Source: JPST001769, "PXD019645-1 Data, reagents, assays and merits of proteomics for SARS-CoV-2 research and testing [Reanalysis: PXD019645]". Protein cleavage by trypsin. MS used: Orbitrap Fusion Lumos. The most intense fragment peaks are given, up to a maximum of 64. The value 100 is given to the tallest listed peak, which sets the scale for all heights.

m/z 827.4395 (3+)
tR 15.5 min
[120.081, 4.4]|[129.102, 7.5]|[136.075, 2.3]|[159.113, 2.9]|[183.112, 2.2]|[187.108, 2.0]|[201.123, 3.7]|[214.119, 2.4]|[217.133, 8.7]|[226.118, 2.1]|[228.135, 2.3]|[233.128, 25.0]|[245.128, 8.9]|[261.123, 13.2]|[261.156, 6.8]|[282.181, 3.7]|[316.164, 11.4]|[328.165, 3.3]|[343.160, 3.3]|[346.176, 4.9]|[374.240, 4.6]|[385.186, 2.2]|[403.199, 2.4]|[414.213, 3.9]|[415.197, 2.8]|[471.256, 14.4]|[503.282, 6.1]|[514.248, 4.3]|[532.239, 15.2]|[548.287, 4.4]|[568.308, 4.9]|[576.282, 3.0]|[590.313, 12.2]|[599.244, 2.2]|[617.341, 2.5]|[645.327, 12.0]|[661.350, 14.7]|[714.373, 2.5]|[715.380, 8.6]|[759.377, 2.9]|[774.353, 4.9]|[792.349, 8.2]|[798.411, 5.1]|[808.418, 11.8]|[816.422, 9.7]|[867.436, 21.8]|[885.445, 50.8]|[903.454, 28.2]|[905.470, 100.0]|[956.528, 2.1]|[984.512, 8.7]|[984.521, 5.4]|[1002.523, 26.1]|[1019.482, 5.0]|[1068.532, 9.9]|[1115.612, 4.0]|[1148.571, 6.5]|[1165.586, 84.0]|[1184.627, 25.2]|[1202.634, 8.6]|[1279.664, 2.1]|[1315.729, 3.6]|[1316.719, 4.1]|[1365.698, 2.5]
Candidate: KNVEPFTSVLSLPYPFASEINK (0.99)
Mods: none
Calculated mass: 2479.2999 Da
Intensity explained: 87%
Bond coverage: 17 of 21
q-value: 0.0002
Precursor neutral mass: 2479.297 Da
Order not fixed by the main ion series: K1-E4, N21-K22
Peaks accounted for: 905.470 (y(8)) | 1165.586 (y(10)) | 885.445 (b(8)-H2O) | 903.454 (b(8)) | 1002.523 (b(9)) | 1184.627 (b(11)-H2O) | 233.128 (int. PY-CO) | 532.239 (int. PFASE) | 661.350 (y(6)) | 471.256 (b(4)) | 261.123 (int. PY) | 590.313 (y(5)) | 645.327 (int. PFASEI) | 808.418 (y(7)) | 316.164 (int. PFA) | 1068.532 (y(9)) | 816.422 (b(7)) | 245.128 (int. PF) | 217.133 (int. PF-CO) | 984.512 (b(9)-H2O) | 1202.634 (b(11)) | 715.380 (b(6)) | 129.102 (y(1)-H2O) | 261.156 (y(2)) | 503.282 (y(4)) | 798.411 (b(7)-H2O) | 568.308 (b(5)) | 346.176 (int. PFT) | 374.240 (y(3)) | 120.081 (F immonium) | 1115.612 (b(10)) | 201.123 (int. LS) | 1315.729 (b(12)) | 343.160 (int. NVE) | 328.165 (int. PFT-H2O) | 576.282 (int. PYPFA) | 159.113 (int. SV-CO) | 1365.698 (y(12)) | 214.119 (int. NV) | 403.199 (int. PFAS) | 228.135 (int. IN) | 136.075 (Y immonium) | 183.112 (int. LS-H2O) | 226.118 (b(2)-NH3) | 187.108 (int. SV)